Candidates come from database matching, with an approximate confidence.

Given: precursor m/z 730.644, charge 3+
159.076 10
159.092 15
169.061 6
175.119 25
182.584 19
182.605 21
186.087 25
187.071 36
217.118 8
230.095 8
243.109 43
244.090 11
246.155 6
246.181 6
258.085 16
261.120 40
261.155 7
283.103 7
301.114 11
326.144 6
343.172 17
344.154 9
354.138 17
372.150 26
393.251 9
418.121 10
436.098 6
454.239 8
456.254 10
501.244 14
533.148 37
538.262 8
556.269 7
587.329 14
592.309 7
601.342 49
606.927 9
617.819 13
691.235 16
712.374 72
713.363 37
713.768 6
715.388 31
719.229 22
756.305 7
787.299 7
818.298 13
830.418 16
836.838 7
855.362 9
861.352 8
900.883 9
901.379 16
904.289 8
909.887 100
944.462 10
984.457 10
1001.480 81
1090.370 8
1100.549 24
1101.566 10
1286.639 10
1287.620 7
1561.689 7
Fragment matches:
246.181: y2
393.251: y3
587.329: y5
715.388: y7
830.418: y8
944.462: y9
1001.480: y10
501.244: y10^2
1100.549: y11
1286.639: y12
1561.689: y14
861.352: y15^2
909.887: y16^2
187.071: b2
244.090: b3
372.150: b4
904.289: b8
1090.370: b9
984.457: y10-NH3
900.883: y16-H2O^2
901.379: y16-NH3^2
169.061: b2-H2O
354.138: b4-H2O
159.076: a2
344.154: a4
186.087: int(GQ)
301.114: int(DGQ)
418.121: int(PC(+57.02)C(+57.02))
436.098: int(C(+57.02)C(+57.02)D)
533.148: int(PC(+57.02)C(+57.02)D)
719.229: int(PC(+57.02)C(+57.02)DW)
818.298: int(PC(+57.02)C(+57.02)DWV)
159.092: imm. W
Proposed sequence: ADGQPC(+57.02)C(+57.02)DWVGNDGAGHFVK
Reliability: 99%
Intensity explained: 55%; Backbone bonds with an ion: 14 of 19; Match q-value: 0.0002; Protein match: 6-phosphogluconate dehydrogenase, decarboxylating (PSYICH_LOCUS13550, A0A9P0D8A9); Position in protein: 165-184

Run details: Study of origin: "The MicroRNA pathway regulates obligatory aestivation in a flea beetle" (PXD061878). Species: Psylliodes chrysocephalus. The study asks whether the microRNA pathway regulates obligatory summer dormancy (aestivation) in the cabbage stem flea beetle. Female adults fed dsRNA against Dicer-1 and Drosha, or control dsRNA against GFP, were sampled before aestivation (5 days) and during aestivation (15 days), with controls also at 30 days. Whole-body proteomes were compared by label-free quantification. Experimental condition: material: whole body, adult females (pool of 4). For digestion, trypsin was used. Peptides were fragmented with HCD and the spectra were recorded on Q Exactive.